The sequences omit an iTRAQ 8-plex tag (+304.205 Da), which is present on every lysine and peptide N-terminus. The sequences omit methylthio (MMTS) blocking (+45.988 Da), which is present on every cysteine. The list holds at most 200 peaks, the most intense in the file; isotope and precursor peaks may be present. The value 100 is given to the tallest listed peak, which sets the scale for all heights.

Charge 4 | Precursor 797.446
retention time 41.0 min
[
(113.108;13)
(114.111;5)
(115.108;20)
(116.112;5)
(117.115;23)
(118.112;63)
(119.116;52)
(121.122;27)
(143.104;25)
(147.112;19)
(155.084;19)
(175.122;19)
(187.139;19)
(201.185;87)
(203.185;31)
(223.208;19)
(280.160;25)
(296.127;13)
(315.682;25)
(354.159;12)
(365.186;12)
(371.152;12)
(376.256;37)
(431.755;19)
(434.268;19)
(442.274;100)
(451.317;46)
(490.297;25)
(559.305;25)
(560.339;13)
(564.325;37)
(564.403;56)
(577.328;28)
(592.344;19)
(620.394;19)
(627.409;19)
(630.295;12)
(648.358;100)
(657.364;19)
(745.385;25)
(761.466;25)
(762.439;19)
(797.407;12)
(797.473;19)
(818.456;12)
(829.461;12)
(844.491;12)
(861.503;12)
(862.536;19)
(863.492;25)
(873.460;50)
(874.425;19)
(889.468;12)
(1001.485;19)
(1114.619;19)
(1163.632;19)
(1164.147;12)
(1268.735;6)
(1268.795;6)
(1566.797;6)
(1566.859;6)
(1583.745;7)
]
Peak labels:
175.122	y1
442.274	y4
657.364	y6
873.460	y8
1001.485	y9
1114.619	y18++
376.256	b1
490.297	b2
577.328	b3
648.358	b4
559.305	b3-H2O
844.491	b6-H2O
113.108	reporter ion
114.111	reporter ion
115.108	reporter ion
116.112	reporter ion
117.115	reporter ion
118.112	reporter ion
119.116	reporter ion
121.122	reporter ion
Best candidate: ANSALTPPKPESGLTLQESNTPGLR
Confidence: probable
Formula: C124[13C]14H232N38[15N]2O45
Calculated mass: 3185.7506 Da
Matched intensity: 44%
Cleavages seen: 10 of 24
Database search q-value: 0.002
Protein's organism: Homo sapiens
Residues whose order the peaks leave open: L5-P7, P8-L16, E18-S19, N20-T21, P22-L24

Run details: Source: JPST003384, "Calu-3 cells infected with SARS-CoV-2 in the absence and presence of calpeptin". Sample: Homo sapiens. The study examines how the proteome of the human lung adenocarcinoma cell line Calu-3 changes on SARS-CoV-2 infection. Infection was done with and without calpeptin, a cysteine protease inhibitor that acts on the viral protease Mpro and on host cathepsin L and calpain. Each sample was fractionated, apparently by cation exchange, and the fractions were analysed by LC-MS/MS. Sample details: strain: Calu-3; material: cells. The enzyme used for digestion was trypsin. The spectra were recorded on TripleTOF 5600.